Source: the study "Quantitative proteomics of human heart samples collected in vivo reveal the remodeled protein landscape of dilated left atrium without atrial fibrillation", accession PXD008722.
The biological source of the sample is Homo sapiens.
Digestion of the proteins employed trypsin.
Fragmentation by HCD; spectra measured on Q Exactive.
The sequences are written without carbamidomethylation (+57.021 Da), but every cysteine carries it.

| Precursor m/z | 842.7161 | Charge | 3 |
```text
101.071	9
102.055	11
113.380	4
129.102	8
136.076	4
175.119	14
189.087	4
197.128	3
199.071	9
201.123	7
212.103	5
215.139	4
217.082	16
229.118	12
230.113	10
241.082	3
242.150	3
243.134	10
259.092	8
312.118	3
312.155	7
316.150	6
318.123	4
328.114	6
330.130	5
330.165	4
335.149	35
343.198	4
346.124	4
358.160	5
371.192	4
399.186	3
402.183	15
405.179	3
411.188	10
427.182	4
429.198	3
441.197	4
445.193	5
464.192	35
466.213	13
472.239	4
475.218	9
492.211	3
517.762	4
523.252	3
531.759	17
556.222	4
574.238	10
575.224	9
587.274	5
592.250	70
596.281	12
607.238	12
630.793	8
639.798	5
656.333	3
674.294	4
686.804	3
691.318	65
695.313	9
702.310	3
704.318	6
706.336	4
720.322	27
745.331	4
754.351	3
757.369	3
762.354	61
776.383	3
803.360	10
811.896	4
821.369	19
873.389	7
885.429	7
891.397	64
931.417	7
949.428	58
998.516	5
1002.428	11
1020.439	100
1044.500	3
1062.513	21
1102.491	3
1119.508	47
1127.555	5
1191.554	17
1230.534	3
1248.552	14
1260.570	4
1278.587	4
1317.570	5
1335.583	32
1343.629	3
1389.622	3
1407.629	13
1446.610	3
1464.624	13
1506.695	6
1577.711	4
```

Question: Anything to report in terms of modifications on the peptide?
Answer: Yes. Reportable: oxidation on M2 and deamidation on Q10.

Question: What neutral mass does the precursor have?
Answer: It is 2525.126 Da, since (m/z − 1.00728) × 3 gives that value.

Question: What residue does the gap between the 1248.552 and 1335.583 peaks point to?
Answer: For a gap of 87.031, the match is serine (S), with residue mass 87.032.

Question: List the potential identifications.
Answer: KM(+15.99)ESDLTQLQ(+0.98)SEVEEAVQECR (confidence 0.99)

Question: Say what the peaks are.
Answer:
175.12: y1
335.15: y2
464.19: y3
592.25: y4
691.32: y5
762.35: y6
891.40: y7
1020.44: y8
1119.51: y9
1248.55: y10
1335.58: y11
1464.62: y12
1577.71: y13
405.18: b3
492.21: b4
607.24: b5
720.32: b6
821.37: b7
411.19: b7++
949.43: b8
475.22: b8++
1062.51: b9
531.76: b9++
1191.55: b10
596.28: b10++
1278.59: b11
639.80: b11++
1407.63: b12
704.32: b12++
1506.70: b13
318.12: y2-NH3
574.24: y4-H2O
575.22: y4-NH3
674.29: y5-NH3
745.33: y6-NH3
873.39: y7-H2O
1002.43: y8-H2O
1102.49: y9-NH3
1230.53: y10-H2O
1317.57: y11-H2O
1446.61: y12-H2O
702.31: b6-H2O
757.37: b7-CH4SO
803.36: b7-H2O
402.18: b7-H2O++
885.43: b8-CH4SO
931.42: b8-H2O
466.21: b8-H2O++
998.52: b9-CH4SO
1044.50: b9-H2O
1127.56: b10-CH4SO
587.27: b10-H2O++
1260.57: b11-H2O
630.79: b11-H2O++
1343.63: b12-CH4SO
1389.62: b12-H2O
695.31: b12-H2O++
189.09: internal ES-CO
197.13: internal LT-H2O
199.07: internal ES-H2O
201.12: internal DL-CO
212.10: internal TQ-H2O
215.14: internal LT
217.08: internal ES
229.12: internal DL
230.11: internal TQ
241.08: internal EE-H2O
242.15: internal QL
243.13: internal LQ(+0.98)
259.09: internal EE
312.12: internal EEA-H2O
312.16: internal DLT-H2O
316.15: internal SDL
328.11: internal Q(+0.98)SE-H2O
330.13: internal EEA
330.17: internal DLT
343.20: internal LTQ
346.12: internal Q(+0.98)SE
358.16: internal EVE
371.19: internal QLQ(+0.98)
429.20: internal VEEA
445.19: internal ESDL
472.24: internal TQLQ(+0.98)
101.07: imm. Q
102.06: imm. E

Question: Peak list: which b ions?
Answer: b3, b4, b5, b6, b7, b8, b9, b10, b11, b12 and b13.

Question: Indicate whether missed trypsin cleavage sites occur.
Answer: 1, C-terminal to K1.